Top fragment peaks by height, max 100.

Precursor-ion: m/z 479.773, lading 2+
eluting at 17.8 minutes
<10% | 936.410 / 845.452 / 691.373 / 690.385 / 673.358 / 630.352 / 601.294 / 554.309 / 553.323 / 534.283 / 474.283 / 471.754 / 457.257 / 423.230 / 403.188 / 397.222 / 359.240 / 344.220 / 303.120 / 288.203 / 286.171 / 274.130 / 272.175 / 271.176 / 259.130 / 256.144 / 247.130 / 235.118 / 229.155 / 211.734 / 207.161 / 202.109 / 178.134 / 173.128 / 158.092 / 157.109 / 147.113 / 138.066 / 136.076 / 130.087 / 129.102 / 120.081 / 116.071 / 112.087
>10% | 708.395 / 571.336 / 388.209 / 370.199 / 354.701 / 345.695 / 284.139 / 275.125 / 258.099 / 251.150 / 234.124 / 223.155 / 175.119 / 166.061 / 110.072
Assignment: IHHPWIR
Estimated probability: 0.99
Modified residues: none
Elemental formula: C46H67N15O8
Calculated monoisotopic mass: 957.5297 Da
Intensity explained: 73%
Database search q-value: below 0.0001
Protein match: Alpha-crystallin B chain (CRYAB, P02511)
Protein positions: 5-11
Taxon: Homo sapiens
Measured neutral mass: 957.531 Da
Termini: one end was not made by the enzyme
Order not fixed by the main ion series: none
Assignments:
m/z 110.072: H immonium
m/z 112.087: R-NH3 immonium
m/z 157.109: y1-H2O
m/z 158.092: y1-NH3
m/z 175.119: y1
m/z 223.155: a2
m/z 235.118: internal HP
m/z 247.130: internal HH-CO
m/z 251.150: b2
m/z 256.144: internal PW-CO
m/z 271.176: y2-NH3
m/z 275.125: internal HH
m/z 284.139: internal PW
m/z 286.171: y4++
m/z 288.203: y2
m/z 354.701: y5++
m/z 370.199: b3-H2O
m/z 388.209: b3
m/z 397.222: internal PWI
m/z 423.230: y6++
m/z 457.257: y3-NH3
m/z 474.283: y3
m/z 534.283: internal HPWI
m/z 553.323: y4-H2O
m/z 554.309: y4-NH3
m/z 571.336: y4
m/z 691.373: y5-NH3
m/z 708.395: y5
m/z 845.452: y6

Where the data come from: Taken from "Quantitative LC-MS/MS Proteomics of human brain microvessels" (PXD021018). Species: Homo sapiens. Conditions of this sample: material: brain microvessels; extract: tryptic peptides (FASP). The digest was prepared with trypsin. Which instrument and fragmentation? Q Exactive HF and HCD.